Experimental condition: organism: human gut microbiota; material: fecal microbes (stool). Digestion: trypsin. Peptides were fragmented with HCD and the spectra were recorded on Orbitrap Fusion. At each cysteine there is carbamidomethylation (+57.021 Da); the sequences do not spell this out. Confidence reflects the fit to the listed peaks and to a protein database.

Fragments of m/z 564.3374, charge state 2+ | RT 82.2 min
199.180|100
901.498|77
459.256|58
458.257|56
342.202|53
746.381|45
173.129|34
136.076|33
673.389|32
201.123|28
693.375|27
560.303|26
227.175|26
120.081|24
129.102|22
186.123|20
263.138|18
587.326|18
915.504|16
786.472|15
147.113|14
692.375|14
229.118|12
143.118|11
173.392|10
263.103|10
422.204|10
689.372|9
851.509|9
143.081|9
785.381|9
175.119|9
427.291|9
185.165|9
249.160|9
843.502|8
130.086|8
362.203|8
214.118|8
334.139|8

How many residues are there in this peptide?
It contains 10 residues.

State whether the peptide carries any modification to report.
No modification to report.

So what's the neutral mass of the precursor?
1126.660 Da = 2 × (m/z − 1.00728).

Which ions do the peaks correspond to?
147.113	y1
362.203	y3
459.256	y4
560.303	y5
673.389	y6
786.472	y7
901.498	y8
227.175	b2
342.202	b3
129.102	y1-H2O
130.086	y1-NH3
199.180	a2
201.123	int. ID-CO
229.118	int. ID

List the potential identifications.
LIDIITPSQK (confidence 99%)

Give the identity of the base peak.
The signal at m/z 199.180 corresponds to a2, namely the first 2 residues (LI), charge 1+, minus CO.

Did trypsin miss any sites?
Missed sites: 0.